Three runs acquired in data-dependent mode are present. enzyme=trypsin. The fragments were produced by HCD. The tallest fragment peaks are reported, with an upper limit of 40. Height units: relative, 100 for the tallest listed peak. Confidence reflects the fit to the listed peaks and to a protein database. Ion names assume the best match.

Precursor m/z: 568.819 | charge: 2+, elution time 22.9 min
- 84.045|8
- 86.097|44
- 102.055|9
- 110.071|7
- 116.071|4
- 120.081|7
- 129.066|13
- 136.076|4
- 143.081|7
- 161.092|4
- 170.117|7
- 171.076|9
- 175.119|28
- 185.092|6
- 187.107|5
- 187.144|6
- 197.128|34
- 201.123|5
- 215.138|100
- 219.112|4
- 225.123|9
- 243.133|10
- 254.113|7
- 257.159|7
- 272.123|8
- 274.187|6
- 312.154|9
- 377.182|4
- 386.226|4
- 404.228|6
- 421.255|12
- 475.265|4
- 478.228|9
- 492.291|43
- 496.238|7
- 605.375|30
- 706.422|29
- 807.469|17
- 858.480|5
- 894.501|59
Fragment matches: 175.12: y1, 274.19: y2, 421.26: y3, 492.29: y4, 605.38: y5, 706.42: y6, 807.47: y7, 894.50: y8, 243.13: b2, 257.16: y2-NH3, 404.23: y3-NH3, 475.27: y4-NH3, 225.12: b2-H2O, 312.15: b3-H2O, 102.06: a1, 215.14: a2, 201.12: int(IS), 219.11: int(AF), 84.05: E-H2O immonium, 86.10: L/I immonium, 120.08: F immonium
Putative IDs: {"EISTTIAFVR": "tentative", "ELSTTIAFVR": "tentative"}
I/L variants: identical fragment masses.
Observed mass: 1135.623 Da